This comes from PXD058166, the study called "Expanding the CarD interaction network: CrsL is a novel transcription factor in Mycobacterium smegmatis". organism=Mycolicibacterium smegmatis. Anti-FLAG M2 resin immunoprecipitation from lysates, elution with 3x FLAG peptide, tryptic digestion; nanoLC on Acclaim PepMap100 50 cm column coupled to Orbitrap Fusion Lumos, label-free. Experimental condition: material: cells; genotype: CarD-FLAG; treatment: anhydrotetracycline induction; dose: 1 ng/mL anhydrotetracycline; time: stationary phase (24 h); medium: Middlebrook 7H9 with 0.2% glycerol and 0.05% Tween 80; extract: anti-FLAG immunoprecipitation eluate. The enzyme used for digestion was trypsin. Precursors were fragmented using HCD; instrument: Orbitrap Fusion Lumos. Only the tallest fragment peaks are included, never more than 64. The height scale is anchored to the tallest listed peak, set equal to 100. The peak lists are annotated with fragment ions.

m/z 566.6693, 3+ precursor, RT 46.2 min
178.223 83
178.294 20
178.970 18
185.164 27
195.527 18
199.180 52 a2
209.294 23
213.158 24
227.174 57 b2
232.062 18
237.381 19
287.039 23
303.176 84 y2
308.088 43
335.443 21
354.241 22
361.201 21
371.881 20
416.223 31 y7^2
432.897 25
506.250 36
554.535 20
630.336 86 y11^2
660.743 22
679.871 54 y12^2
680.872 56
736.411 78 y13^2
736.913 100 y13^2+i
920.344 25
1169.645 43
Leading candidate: LLLVVITDTGRVDQR [0.90]
Mods: none
Formula: C74H132N22O23
Calculated mass: 1696.9836 Da
Intensity explained: 46%
Bond coverage: 5 of 14
From protein: Heat-inducible transcription repressor HrcA (hrcA, A0R0T9)
Residues: 148-162